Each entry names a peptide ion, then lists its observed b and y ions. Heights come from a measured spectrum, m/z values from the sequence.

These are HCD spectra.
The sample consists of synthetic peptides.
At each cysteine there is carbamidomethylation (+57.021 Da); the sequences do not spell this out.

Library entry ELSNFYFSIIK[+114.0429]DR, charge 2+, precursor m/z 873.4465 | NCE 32
175.12;14 <y1>
243.13;11 <b2>
290.15;10 <y2>
330.17;3 <b3>
444.21;5 <b4>
532.28;23 <y3>
591.28;11 <b5>
645.37;35 <y4>
754.34;2 <b6>
758.45;18 <y5>
845.48;73 <y6>
992.55;100 <y7>
1155.62;89 <y8>
1302.68;26 <y9>
1416.73;9 <y10>
1503.76;13 <y11>

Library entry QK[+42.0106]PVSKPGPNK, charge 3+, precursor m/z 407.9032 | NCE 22
147.11;2 <y1>
256.64;15 <y5^2+>
299.17;8 <b2>
320.69;1 <y6^2+>
358.21;1 <y3>
364.21;4 <y7^2+>
396.22;4 <b3>
413.74;3 <y8^2+>
415.23;2 <y4>
462.27;100 <y9^2+>
495.29;2 <b4>
512.28;21 <y5>
538.30;2 <b10^2+>
547.32;3 <y10^2+>
582.32;3 <b5>
727.41;6 <y7>

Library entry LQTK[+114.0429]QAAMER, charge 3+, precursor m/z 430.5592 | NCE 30
175.12;25 <y1>
218.10;2 <y3^2+>
242.15;39 <b2>
253.62;3 <y4^2+>
289.14;1 <y5^2+>
293.17;5 <b4^2+>
304.16;20 <y2>
343.20;9 <b3>
357.20;2 <b5^2+>
435.20;68 <y3>
474.24;9 <y7^2+>
506.24;98 <y4>
524.76;13 <y8^2+>
577.28;100 <y5>
585.34;2 <b4>
705.33;56 <y6>
713.39;3 <b5>
784.43;2 <b6>
947.47;3 <y7>

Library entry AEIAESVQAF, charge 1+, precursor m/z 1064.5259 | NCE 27
166.09;15 <y1>
201.09;43 <b2>
237.12;2 <y2>
314.17;100 <b3>
365.18;33 <y3>
385.21;63 <b4>
464.25;11 <y4>
514.25;62 <b5>
601.28;66 <b6>
680.33;6 <y6>
700.35;33 <b7>
751.36;4 <y7>
828.41;29 <b8>
864.45;3 <y8>
899.45;46 <b9>

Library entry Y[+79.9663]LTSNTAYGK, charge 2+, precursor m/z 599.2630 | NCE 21
147.11;3 <y1>
204.13;30 <y2>
357.12;37 <b2>
367.20;20 <y3>
421.21;6 <y8^2+>
438.23;7 <y4>
458.17;27 <b3>
477.75;4 <y9^2+>
539.28;9 <y5>
545.20;3 <b4>
653.33;15 <y6>
659.24;3 <b5>
740.36;49 <y7>
760.29;4 <b6>
831.33;6 <b7>
841.41;100 <y8>
954.49;3 <y9>
994.39;10 <b8>
1051.41;2 <b9>

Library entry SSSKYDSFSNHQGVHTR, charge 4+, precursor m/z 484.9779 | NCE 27
175.07;27 <b2>
175.12;4 <y1>
207.12;15 <y3^2+>
276.17;11 <y2>
278.82;6 <y7^3+>
285.16;3 <y5^2+>
316.83;2 <y8^3+>
334.65;4 <b6^2+>
345.84;17 <y9^3+>
349.19;4 <y6^2+>
378.16;4 <b7^2+>
390.20;2 <b4>
394.86;14 <y10^3+>
413.23;23 <y3>
417.72;30 <y7^2+>
423.87;14 <y11^3+>
451.70;1 <b8^2+>
462.22;2 <y12^3+>
474.74;29 <y8^2+>
495.21;4 <b9^2+>
512.29;3 <y4>
516.57;6 <y13^3+>
518.26;100 <y9^2+>
553.26;6 <b5>
554.58;2 <b15^3+>
559.27;15 <y14^3+>
569.32;28 <y5>
588.28;70 <y15^3+>
591.79;29 <y10^2+>
617.29;53 <y16^3+>
620.77;2 <b11^2+>
635.31;24 <y11^2+>
668.29;13 <b6>
684.79;3 <b12^2+>
692.82;19 <y12^2+>
697.37;16 <y6>
713.31;6 <b13^2+>
755.32;22 <b7>
762.84;3 <b14^2+>
774.35;33 <y13^2+>
834.43;3 <y7>
838.40;2 <y14^2+>
902.39;3 <b8>

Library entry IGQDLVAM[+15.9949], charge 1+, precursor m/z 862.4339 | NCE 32
166.05;28 <y1>
171.11;5 <b2>
237.09;47 <y2>
299.17;24 <b3>
336.16;17 <y3>
414.20;100 <b4>
449.24;8 <y4>
527.28;35 <b5>
626.35;19 <b6>
697.39;9 <b7>

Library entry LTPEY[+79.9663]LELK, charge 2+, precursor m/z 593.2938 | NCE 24
215.14;8 <b2>
260.20;2 <y2>
486.23;100 <y7^2+>
536.75;3 <y8^2+>
971.45;17 <y7>

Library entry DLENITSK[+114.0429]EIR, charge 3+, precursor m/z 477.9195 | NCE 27
175.12;18 <y1>
229.12;46 <b2>
288.20;27 <y2>
330.20;10 <y4^2+>
358.16;7 <b3>
373.71;27 <y5^2+>
417.25;34 <y3>
424.24;38 <y6^2+>
472.20;10 <b4>
480.78;19 <y7^2+>
537.80;14 <y8^2+>
585.29;12 <b5>
602.32;38 <y9^2+>
658.86;3 <y10^2+>
659.38;25 <y4>
686.34;1 <b6>
746.42;63 <y5>
847.46;100 <y6>
960.55;17 <y7>
1074.59;1 <y8>